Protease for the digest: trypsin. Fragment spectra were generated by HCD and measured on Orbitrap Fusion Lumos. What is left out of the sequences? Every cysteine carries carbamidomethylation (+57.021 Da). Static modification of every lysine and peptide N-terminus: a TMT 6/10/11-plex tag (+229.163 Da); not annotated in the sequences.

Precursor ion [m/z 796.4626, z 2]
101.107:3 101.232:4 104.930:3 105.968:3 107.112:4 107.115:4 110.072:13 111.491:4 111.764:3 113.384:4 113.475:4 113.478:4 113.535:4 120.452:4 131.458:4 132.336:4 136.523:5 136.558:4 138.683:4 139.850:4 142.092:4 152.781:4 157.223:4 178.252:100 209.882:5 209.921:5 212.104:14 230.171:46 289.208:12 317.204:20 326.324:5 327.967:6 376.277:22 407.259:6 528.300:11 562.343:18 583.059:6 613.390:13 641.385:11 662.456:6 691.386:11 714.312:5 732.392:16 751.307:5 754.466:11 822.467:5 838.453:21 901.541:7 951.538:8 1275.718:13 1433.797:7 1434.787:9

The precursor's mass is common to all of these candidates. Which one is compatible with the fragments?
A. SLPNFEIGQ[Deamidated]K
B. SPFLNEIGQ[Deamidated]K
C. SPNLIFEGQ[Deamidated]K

C

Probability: 0.98
What each peak is: 230.17 tag ion; 289.21 a1; 317.20 b1; 376.28 y1; 528.30 b3; 562.34 y3; 613.39 a4; 641.39 b4; 691.39 y4; 754.47 b5; 838.45 y5; 901.54 b6; 951.54 y6; 1275.72 y9